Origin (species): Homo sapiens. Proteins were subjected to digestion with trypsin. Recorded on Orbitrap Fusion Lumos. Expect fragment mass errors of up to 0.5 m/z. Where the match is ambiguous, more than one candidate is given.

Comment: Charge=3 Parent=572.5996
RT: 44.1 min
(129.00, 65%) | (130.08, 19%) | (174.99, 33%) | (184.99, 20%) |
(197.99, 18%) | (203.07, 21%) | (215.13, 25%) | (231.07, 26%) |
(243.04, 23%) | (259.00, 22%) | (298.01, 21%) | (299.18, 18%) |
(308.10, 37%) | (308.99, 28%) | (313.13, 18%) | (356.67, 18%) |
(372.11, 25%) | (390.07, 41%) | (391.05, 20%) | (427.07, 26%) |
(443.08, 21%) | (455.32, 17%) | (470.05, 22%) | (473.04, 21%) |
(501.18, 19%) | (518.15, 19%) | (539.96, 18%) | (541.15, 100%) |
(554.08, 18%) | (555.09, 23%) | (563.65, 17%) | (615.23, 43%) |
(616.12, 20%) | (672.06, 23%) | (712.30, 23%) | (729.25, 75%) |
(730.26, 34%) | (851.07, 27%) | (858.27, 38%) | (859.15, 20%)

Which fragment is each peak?
y_1 = 174.99, a_2 = 215.13, b_2 = 243.04, y_2-17 = 259.00, y_6(2+) = 308.10, b_3 = 372.11, y_4 = 390.07, b_4 = 443.08, y_5-17 = 501.18, y_5 = 518.15, y_6 = 615.23, y_6 13C = 616.12, y_8 = 729.25, y_9 or b_8 = 858.27

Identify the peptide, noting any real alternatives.
1. IEEAGTEQEGGPQGGTR: 99%

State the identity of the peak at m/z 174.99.
The annotation at m/z 174.99 is y_1, which stands for the last residue (R), charge 1+.